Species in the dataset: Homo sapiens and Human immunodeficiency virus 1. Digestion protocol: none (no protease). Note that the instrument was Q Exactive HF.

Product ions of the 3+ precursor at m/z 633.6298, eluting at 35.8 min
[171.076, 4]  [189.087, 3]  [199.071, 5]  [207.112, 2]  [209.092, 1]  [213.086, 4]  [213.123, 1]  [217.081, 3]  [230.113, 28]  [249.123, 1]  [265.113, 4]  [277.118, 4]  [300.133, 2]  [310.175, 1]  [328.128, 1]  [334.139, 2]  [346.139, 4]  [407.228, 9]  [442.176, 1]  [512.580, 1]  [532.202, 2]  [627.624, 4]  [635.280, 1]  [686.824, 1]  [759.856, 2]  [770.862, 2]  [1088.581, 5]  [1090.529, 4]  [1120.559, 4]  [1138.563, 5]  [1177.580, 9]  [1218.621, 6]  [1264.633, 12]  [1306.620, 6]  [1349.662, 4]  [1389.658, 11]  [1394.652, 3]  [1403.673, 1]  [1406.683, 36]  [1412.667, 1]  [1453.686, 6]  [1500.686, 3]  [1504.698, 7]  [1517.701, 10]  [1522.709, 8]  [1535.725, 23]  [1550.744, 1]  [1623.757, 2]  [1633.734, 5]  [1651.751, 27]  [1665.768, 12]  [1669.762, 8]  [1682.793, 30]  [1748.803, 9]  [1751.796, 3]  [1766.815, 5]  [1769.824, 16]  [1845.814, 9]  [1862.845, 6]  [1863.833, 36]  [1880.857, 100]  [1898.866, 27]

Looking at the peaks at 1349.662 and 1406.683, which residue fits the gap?
Taking the difference yields 57.021, in agreement with glycine (G), residue mass 57.021.

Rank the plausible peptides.
  ESFEGMKMRSTKQEPN, almost certain, 99%

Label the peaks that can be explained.
- y2, 230.113
- y9, 1090.529
- y10, 1218.621
- y11, 1349.662
- y12, 1406.683
- y13, 1535.725
- y13^3, 512.580
- y14, 1682.793
- y15, 1769.824
- b2, 217.081
- b12, 1412.667
- b13^2, 770.862
- b14, 1669.762
- b15, 1766.815
- y2-17, 213.086
- y12-17, 1389.658
- y13-17^2, 759.856
- y14-17, 1665.768
- b2-18, 199.071
- b3-18, 346.139
- b5-18, 532.202
- b12-18, 1394.652
- b13-18, 1522.709
- b14-18, 1651.751
- b15-18, 1748.803
- a2, 189.087
- parent-18^3, 627.624
- parent, 1898.866
- int FE-28, 249.123
- int FE, 277.118
- int FEG, 334.139